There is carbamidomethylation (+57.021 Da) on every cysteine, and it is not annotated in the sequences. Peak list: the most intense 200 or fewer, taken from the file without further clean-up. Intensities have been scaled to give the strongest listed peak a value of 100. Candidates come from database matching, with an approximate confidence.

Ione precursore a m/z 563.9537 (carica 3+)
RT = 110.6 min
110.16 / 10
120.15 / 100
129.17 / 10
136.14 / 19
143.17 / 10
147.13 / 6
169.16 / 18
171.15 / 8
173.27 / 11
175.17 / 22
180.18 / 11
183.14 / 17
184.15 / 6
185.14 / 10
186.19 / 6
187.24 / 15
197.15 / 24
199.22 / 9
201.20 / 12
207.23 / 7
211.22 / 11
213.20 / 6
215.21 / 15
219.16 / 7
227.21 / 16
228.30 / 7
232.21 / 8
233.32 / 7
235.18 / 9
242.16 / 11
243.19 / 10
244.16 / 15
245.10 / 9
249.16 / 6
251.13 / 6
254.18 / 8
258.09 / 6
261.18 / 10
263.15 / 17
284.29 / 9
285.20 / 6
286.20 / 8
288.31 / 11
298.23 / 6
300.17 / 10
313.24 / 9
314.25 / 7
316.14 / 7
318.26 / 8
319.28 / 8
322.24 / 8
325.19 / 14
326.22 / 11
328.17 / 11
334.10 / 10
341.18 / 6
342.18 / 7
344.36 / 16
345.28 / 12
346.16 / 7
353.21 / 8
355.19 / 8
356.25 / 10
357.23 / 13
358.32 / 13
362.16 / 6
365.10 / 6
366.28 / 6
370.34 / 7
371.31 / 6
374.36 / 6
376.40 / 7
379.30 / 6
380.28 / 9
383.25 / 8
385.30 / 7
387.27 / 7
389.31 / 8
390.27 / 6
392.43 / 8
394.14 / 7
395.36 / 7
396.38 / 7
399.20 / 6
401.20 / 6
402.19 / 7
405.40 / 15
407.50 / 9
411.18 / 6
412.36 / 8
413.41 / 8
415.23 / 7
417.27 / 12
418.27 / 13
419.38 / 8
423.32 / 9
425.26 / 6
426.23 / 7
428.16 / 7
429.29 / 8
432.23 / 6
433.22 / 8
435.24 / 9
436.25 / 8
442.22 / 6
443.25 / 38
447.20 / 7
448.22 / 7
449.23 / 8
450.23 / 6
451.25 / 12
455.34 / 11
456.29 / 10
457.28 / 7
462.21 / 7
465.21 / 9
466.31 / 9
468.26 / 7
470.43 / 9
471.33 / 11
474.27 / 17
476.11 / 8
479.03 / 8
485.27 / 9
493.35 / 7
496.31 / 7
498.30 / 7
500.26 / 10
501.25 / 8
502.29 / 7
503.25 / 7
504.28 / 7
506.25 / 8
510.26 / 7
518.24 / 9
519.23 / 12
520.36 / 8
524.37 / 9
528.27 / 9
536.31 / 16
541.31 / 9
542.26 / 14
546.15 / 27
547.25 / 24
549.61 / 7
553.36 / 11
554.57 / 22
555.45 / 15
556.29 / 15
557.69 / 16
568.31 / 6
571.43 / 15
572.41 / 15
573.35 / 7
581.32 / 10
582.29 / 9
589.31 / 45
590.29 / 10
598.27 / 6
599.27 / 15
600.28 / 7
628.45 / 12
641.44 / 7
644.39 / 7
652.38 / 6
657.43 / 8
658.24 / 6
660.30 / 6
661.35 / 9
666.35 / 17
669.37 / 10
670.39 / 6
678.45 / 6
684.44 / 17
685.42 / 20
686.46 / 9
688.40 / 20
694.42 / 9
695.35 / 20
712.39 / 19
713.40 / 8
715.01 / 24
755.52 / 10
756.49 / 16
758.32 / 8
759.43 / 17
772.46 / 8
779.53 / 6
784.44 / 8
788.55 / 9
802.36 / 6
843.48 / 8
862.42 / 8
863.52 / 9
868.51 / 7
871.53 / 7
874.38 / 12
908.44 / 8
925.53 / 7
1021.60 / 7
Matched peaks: 175.17 -> y1 +R, 232.21 -> y2 +G, 345.28 -> y3 +L, 474.27 -> y4 +E, 589.31 -> y5 +D, 688.40 -> y6 +V, 759.43 -> y7 +A, 380.28 -> y7²⁺, 874.38 -> y8 +D, 1021.60 -> y9 +F, 244.16 -> b2 +DQ, 357.23 -> b3 +L, 485.27 -> b4 +Q, 669.37 -> b6 +AI, 466.31 -> b8²⁺ +FD, 468.26 -> b4-NH3, 652.38 -> b6-NH3, 120.15 -> imm F, 590.29 -> y5 13C
Best match: DQLQAIFDAVDELGR (secure)
Mods: none
Theoretical neutral mass: 1688.8370 Da
Error: +1.4 ppm
Explained intensity: 17%
Measured neutral mass: 1688.839 Da
Order not shown by the fragments: D1-Q2, A5-I6

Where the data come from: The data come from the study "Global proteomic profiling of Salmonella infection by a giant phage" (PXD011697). Sample species: Salmonella phage SPN3US. The sample: material: cells; medium: M9CA medium with glucose. The proteins were cleaved with trypsin. Spectra from Orbitrap Fusion Lumos. MS2 resolution: low (0.5 m/z tolerance).